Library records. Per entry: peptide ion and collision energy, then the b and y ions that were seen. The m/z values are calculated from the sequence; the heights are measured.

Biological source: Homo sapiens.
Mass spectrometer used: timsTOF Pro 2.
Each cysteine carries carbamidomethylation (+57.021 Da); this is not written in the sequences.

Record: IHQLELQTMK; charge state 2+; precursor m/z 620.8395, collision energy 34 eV
379.2010 (50) <y3+>
379.2088 (82) <b3+>
492.2929 (81) <b4+>
507.2596 (85) <y4+>
620.3436 (75) <y5+>
621.3355 (98) <b5+>
734.4196 (35) <b6+>
749.3862 (81) <y6+>
862.4703 (53) <y7+>
862.4781 (75) <b7+>
990.5289 (100) <y8+>
1127.5878 (36) <y9+>

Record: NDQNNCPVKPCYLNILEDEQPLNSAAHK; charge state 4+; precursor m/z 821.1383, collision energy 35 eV
472.1786 (18) <b4+>
483.2618 (41) <y9++>
513.2780 (41) <y5+>
605.2966 (70) <y11++>
627.3209 (45) <y6+>
669.8179 (52) <y12++>
726.3599 (73) <y13++>
740.4050 (45) <y7+>
745.8112 (21) <b12++>
746.2522 (35) <b6+>
837.4577 (100) <y8+>
839.9234 (66) <y15++>
859.3747 (34) <b14++>
915.9167 (57) <b15++>
942.3734 (35) <b8+>
965.5163 (47) <y9+>
1106.5388 (64) <y19++>
1223.0441 (54) <b20++>
1451.7125 (22) <y13+>

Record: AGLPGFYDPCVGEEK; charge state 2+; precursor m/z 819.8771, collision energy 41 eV
396.2242 (68) <b5+>
462.2195 (45) <y4+>
706.3559 (95) <b7+>
721.3185 (61) <y6+>
818.3713 (65) <y7+>
821.3828 (100) <b8+>
933.3983 (51) <y8+>
1096.4615 (98) <y9+>
1300.5514 (61) <y11+>
1397.6042 (20) <y12+>

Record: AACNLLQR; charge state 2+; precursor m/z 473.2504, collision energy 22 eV
303.1122 (61) <b3+>
303.1775 (13) <y2+>
416.2616 (100) <y3+>
417.1551 (32) <b4+>
529.3456 (82) <y4+>
530.2391 (51) <b5+>
643.3232 (39) <b6+>
643.3886 (57) <y5+>
803.4193 (97) <y6+>

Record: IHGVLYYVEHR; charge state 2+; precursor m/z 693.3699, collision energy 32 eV
308.1717 (100) <b3+>
312.1779 (89) <y2+>
866.4155 (80) <y6+>
979.4996 (45) <y7+>
1135.5895 (78) <y9+>